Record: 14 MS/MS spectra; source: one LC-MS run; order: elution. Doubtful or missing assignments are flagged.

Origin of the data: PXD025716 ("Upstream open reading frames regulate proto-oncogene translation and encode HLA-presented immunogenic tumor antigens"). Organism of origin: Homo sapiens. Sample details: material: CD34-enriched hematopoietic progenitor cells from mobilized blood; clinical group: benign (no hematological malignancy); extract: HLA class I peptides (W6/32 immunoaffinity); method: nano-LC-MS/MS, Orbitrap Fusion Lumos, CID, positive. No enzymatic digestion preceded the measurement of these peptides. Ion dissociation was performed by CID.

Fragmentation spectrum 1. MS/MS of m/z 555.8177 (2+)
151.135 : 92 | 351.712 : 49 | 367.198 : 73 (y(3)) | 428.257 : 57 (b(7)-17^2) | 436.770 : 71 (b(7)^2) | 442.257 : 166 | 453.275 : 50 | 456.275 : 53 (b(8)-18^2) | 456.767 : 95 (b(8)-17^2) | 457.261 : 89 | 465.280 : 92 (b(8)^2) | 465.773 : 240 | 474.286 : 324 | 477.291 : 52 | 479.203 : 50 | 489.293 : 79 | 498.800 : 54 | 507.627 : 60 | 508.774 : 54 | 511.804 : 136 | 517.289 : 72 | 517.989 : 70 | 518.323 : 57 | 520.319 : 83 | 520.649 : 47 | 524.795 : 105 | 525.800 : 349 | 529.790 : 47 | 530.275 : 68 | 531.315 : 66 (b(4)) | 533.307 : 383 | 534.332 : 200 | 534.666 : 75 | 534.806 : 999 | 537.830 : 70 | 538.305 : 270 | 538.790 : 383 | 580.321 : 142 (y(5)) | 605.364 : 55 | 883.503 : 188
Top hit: ARFRGRKGY
ID confidence: firm, 99%
PTMs: none; Calculated monoisotopic mass: 1109.6206 Da; Explained intensity: 11%; Bond coverage: 4 of 8; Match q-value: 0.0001; From protein: Cytochrome c oxidase assembly factor 5 (COA5, Q86WW8); Precursor neutral mass: 1109.621 Da

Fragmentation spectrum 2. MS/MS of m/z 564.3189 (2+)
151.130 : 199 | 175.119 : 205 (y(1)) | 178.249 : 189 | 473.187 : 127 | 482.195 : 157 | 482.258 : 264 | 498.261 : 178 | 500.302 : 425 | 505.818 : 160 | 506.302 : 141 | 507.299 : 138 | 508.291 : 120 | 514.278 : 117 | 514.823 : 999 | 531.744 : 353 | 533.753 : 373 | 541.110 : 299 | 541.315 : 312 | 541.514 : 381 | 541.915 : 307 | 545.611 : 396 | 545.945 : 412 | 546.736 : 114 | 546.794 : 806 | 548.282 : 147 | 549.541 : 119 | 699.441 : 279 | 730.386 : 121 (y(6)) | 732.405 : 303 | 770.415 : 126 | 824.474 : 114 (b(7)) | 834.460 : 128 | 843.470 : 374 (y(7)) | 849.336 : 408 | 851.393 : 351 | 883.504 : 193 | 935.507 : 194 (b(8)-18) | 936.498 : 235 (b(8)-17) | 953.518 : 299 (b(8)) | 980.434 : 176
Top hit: QRLNQAIER
ID confidence: good, 90%
PTMs: none; Calculated monoisotopic mass: 1126.6207 Da; Explained intensity: 14%; Bond coverage: 4 of 8; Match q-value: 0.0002; Precursor neutral mass: 1126.623 Da

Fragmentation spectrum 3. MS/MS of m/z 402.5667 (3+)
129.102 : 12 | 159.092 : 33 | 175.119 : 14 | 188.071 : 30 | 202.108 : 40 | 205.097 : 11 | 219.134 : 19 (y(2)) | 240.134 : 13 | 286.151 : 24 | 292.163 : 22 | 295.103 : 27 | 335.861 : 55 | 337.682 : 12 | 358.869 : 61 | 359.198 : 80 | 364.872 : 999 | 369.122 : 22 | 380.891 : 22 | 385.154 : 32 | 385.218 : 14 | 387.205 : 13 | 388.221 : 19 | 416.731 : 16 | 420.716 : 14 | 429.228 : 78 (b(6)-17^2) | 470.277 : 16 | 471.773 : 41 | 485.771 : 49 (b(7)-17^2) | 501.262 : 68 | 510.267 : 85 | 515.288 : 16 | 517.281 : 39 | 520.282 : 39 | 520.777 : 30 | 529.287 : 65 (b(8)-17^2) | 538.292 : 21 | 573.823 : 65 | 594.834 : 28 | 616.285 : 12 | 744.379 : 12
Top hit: RRYNQRISL
ID confidence: tentative, 60%
Alternative assignments: something else (tentative, 40%)
Precursor neutral mass: 1204.678 Da

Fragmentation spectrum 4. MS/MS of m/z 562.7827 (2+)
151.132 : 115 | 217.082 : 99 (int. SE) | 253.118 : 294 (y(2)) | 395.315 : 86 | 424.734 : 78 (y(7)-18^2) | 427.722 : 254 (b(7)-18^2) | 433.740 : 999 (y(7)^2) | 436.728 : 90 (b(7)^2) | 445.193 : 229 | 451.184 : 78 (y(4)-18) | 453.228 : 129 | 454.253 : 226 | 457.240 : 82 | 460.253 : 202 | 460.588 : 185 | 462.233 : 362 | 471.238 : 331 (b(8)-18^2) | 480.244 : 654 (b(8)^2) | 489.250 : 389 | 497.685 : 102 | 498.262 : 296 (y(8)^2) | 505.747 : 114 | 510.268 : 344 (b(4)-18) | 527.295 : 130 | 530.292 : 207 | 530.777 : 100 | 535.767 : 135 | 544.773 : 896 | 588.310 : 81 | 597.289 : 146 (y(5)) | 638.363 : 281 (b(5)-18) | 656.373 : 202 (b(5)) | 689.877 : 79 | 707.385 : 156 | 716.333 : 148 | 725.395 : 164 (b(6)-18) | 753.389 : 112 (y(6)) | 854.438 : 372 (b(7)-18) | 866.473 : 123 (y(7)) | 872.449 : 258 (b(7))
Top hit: EELRKSESF
ID confidence: firm, 99%
PTMs: none; Calculated monoisotopic mass: 1123.5510 Da; Explained intensity: 55%; Bond coverage: 7 of 8; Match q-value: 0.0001; From protein: Protein diaphanous homolog 1 (DIAPH1, O60610); Precursor neutral mass: 1123.551 Da

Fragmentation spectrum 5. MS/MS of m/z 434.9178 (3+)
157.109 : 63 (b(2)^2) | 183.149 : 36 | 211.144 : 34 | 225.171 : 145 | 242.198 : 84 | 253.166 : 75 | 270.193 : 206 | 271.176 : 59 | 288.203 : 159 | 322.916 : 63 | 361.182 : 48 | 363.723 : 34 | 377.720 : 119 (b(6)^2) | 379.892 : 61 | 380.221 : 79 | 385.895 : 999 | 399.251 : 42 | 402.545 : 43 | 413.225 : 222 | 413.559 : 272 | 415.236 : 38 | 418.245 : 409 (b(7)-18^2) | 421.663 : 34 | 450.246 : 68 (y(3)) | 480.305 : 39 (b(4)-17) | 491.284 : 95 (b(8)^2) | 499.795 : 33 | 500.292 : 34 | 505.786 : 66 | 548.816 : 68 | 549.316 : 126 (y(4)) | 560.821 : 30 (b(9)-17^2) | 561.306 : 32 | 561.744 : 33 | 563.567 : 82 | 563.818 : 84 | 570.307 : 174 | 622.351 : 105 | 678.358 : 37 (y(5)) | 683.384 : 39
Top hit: RRIAQEVQRF
ID confidence: firm, 99%
PTMs: none; Calculated monoisotopic mass: 1301.7317 Da; Explained intensity: 22%; Bond coverage: 5 of 9; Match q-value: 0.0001; From protein: Negative elongation factor C/D (NELFCD, Q8IXH7); Precursor neutral mass: 1301.732 Da

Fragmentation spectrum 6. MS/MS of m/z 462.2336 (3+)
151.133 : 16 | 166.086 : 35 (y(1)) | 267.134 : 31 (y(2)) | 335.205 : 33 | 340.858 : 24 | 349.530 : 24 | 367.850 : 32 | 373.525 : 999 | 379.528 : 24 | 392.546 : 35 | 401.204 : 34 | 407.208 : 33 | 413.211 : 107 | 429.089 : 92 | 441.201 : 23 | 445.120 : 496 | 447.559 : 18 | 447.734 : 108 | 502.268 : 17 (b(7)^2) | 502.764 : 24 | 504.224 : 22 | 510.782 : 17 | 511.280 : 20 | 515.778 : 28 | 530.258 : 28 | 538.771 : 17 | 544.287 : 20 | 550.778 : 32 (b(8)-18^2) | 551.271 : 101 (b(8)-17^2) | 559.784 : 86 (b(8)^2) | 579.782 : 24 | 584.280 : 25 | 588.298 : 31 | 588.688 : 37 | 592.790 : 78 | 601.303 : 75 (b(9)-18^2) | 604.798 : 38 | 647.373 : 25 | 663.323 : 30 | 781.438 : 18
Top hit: RRHRFSYDTF
ID confidence: good, 90%
PTMs: none; Calculated monoisotopic mass: 1383.6796 Da; Explained intensity: 13%; Bond coverage: 3 of 9; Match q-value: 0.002; From protein: E3 ubiquitin-protein ligase RNF114 (RNF114, Q9Y508); Precursor neutral mass: 1383.679 Da

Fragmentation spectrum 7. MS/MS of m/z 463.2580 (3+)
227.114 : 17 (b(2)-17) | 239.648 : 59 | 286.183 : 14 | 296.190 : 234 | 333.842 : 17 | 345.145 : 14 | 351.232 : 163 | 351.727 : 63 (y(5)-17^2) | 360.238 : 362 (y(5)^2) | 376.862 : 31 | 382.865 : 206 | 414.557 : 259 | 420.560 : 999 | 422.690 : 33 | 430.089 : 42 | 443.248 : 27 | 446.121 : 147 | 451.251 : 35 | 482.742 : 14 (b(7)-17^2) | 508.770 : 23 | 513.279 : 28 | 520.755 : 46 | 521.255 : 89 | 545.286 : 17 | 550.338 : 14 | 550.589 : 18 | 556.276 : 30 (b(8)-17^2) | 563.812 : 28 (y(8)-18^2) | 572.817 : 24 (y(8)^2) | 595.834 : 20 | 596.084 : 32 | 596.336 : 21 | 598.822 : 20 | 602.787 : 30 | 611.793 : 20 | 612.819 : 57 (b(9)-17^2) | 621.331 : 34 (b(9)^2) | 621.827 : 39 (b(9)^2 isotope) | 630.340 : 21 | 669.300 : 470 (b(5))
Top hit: SRFYDRRFLK
ID confidence: good, 90%
PTMs: none; Calculated monoisotopic mass: 1386.7521 Da; Explained intensity: 30%; Bond coverage: 3 of 9; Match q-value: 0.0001; From protein: NADH dehydrogenase [ubiquinone] 1 beta subcomplex subunit 5, mitochondrial (NDUFB5, O43674); Precursor neutral mass: 1386.752 Da

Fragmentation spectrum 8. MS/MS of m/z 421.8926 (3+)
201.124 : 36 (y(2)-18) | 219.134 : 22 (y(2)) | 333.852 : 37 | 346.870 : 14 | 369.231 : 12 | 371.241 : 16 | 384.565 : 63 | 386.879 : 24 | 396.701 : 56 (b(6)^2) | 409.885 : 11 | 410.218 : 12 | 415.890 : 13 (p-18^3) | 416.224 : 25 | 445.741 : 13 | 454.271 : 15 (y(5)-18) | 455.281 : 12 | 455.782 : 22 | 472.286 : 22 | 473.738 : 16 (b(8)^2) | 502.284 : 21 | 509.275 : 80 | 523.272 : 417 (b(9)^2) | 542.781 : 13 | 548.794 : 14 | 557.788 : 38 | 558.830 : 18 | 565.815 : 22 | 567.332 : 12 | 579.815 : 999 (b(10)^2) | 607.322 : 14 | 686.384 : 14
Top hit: SRMNFRPGVLS
ID confidence: good, 90%
PTMs: none; Calculated monoisotopic mass: 1262.6554 Da; Explained intensity: 75%; Bond coverage: 4 of 10; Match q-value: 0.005; From protein: Inter-alpha-trypsin inhibitor heavy chain H4 (ITIH4, Q14624); Precursor neutral mass: 1262.656 Da

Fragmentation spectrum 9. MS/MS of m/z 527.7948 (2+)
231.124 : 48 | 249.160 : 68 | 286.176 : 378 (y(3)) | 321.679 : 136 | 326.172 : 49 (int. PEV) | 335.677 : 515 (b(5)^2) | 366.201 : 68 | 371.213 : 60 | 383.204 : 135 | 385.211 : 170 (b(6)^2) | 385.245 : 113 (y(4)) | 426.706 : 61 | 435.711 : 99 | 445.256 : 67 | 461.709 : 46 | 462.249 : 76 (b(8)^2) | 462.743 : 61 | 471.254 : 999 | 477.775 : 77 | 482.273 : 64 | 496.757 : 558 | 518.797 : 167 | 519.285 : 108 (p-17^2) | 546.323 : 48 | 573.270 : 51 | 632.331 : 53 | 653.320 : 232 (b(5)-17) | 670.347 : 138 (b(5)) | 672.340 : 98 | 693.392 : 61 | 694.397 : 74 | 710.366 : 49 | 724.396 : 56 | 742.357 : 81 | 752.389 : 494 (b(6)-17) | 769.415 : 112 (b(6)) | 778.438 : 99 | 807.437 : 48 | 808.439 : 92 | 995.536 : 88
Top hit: RRMPEVPGL
ID confidence: good, 90%
PTMs: none; Calculated monoisotopic mass: 1053.5753 Da; Explained intensity: 40%; Bond coverage: 3 of 8; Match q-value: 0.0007; From protein: Vacuolar protein sorting-associated protein 16 homolog (VPS16, Q9H269); Precursor neutral mass: 1053.575 Da
Looks chimeric with: ALQEMVHQV, 2+, precursor 527.77. Ions: y(3) 383.20, y(4) 482.27, b(5) 573.27, b(6) 672.34, y(6) 742.36

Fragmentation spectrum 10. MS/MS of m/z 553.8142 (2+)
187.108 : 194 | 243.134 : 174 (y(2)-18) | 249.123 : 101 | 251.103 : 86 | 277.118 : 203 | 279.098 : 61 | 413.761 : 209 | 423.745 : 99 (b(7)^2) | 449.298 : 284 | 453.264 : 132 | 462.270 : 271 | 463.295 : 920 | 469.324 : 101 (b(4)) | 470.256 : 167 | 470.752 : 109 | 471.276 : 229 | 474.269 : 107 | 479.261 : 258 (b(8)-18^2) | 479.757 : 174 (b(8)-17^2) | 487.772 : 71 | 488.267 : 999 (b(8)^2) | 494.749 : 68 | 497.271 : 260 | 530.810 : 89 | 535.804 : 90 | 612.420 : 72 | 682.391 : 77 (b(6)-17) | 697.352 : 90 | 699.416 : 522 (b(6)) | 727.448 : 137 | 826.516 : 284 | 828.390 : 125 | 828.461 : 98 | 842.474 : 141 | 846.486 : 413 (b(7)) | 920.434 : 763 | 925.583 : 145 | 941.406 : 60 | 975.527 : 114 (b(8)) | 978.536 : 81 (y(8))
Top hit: KRLATEFEL
ID confidence: firm, 99%
PTMs: none; Calculated monoisotopic mass: 1105.6132 Da; Explained intensity: 35%; Bond coverage: 5 of 8; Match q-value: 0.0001; From protein: CCR4-NOT transcription complex subunit 1 (CNOT1, A5YKK6); Precursor neutral mass: 1105.614 Da

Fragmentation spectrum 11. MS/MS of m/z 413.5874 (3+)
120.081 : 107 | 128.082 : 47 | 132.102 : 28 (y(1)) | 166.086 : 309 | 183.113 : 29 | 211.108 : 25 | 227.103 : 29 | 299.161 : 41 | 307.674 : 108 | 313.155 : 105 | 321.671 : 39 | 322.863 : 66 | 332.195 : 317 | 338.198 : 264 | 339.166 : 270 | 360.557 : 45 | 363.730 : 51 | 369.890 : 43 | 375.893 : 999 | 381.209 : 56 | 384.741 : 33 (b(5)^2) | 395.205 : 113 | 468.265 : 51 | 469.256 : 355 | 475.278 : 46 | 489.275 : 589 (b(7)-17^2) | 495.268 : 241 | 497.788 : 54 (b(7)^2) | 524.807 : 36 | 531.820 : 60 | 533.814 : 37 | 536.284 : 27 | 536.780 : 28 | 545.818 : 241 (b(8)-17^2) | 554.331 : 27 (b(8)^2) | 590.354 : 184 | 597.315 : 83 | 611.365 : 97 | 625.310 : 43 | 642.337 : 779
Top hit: RRWLRPELL
ID confidence: fair, 80%
Alternative assignments: LREKIQPEIL (speculative, 10%)
Precursor neutral mass: 1237.740 Da

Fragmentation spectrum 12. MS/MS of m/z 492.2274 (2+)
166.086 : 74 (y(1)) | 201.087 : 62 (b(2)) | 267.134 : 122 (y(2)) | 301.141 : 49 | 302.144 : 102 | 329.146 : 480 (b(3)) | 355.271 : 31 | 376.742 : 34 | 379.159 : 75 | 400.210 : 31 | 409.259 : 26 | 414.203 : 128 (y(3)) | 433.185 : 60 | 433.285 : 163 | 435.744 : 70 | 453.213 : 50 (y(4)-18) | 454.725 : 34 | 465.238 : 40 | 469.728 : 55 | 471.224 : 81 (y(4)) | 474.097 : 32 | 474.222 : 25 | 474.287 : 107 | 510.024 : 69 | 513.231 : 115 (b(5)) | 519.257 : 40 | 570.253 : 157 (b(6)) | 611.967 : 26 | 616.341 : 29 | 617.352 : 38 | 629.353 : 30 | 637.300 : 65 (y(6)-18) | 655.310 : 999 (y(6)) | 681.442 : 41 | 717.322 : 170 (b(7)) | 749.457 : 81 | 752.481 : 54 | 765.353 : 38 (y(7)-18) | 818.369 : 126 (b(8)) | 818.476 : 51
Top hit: AEQPSGFTF
ID confidence: firm, 99%
PTMs: none; Calculated monoisotopic mass: 982.4396 Da; Explained intensity: 66%; Bond coverage: 6 of 8; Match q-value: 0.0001; From protein: Nucleolar protein 8 (NOL8, Q76FK4); Precursor neutral mass: 982.440 Da

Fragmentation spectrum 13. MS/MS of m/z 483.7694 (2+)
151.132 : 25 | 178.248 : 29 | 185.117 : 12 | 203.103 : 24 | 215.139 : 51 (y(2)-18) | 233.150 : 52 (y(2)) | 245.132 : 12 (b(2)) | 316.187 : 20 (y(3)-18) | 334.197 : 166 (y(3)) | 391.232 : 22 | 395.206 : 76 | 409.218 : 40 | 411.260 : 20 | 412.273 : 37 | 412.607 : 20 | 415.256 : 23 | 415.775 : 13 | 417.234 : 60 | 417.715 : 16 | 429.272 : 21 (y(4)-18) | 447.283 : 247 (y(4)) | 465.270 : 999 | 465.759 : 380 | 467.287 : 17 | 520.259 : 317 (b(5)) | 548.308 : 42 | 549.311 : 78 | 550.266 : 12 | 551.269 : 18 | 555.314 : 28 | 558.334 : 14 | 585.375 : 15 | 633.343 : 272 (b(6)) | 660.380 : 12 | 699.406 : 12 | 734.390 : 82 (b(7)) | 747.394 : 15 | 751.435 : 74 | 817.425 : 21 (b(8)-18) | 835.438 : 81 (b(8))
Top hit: MLAGFITTL
ID confidence: firm, 99%
PTMs: none; Calculated monoisotopic mass: 965.5256 Da; Explained intensity: 39%; Bond coverage: 5 of 8; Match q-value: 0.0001; From protein: Transmembrane protein 242 (TMEM242, Q9NWH2); Precursor neutral mass: 965.524 Da

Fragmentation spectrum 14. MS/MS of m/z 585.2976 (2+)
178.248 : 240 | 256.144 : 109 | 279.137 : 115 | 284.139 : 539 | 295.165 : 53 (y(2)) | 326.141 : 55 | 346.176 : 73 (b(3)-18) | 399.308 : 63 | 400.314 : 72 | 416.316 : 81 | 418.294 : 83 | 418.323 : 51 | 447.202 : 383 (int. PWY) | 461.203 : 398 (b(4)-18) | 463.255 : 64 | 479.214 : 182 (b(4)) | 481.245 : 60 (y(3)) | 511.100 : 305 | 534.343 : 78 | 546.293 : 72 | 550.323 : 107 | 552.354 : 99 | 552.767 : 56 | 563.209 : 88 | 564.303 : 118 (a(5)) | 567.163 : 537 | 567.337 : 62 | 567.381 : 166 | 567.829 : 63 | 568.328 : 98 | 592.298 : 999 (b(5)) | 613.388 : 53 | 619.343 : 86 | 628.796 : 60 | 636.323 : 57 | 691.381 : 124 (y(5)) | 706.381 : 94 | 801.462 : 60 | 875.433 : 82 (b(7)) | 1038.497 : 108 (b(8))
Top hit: SYLDLPWYL
ID confidence: firm, 99%
PTMs: none; Calculated monoisotopic mass: 1168.5805 Da; Explained intensity: 42%; Bond coverage: 5 of 8; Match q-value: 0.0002; From protein: Toll-like receptor 1 (TLR1, Q15399); Precursor neutral mass: 1168.581 Da